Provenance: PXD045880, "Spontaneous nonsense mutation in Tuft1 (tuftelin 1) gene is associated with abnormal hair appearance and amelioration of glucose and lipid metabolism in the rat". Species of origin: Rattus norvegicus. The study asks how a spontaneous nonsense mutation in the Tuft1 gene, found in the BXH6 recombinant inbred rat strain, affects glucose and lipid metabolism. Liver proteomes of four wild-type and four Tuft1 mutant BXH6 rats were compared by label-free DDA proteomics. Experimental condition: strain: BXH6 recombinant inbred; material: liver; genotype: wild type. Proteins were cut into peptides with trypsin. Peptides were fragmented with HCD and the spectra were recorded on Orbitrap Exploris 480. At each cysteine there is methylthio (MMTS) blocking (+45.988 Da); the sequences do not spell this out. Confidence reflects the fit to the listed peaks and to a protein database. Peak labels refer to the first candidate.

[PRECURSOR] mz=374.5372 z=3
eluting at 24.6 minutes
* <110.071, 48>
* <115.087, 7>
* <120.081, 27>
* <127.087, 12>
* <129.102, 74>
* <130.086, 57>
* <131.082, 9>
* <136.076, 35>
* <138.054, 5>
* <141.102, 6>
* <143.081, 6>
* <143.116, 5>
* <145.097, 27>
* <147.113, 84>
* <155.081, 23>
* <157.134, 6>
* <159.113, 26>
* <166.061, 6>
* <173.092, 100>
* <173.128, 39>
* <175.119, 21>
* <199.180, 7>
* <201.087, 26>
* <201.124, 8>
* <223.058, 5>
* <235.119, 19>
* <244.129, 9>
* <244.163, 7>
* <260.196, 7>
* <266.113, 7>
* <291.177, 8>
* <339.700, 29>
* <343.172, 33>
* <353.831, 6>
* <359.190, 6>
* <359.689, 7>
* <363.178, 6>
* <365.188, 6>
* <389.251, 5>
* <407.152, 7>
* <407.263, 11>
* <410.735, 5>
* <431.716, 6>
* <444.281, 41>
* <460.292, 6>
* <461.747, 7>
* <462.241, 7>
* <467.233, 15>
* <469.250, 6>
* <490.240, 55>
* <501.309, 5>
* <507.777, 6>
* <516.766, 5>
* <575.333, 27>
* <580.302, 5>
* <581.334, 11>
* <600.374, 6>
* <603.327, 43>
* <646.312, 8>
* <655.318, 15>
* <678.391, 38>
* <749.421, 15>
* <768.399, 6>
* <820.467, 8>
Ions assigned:
147.113,y1
260.196,y2
444.281,y4
581.334,y5
291.177,y5^2
678.391,y6
339.700,y6^2
749.421,y7
820.467,y8
410.735,y8^2
201.087,b2
129.102,y1-H2O
130.086,y1-NH3
173.092,a2
115.087,AA-CO internal
143.081,AA internal
173.128,SL-CO internal
201.124,SL internal
235.119,PH internal
244.129,TAA internal
110.071,Imm-H
Candidate peptides:
1. AETAAPHPSLK, almost certain
Theoretical neutral mass: 1120.5877 Da | Mass error: +1.9 ppm | Backbone bonds with an ion: 8 of 10 | Protein match: GATA zinc finger domain containing 2A (Gatad2a, A0ABK0LDI1) | Residues: 489-499 | Observed mass: 1120.590 Da | Residues whose order the peaks leave open: A1-E2, P8-S9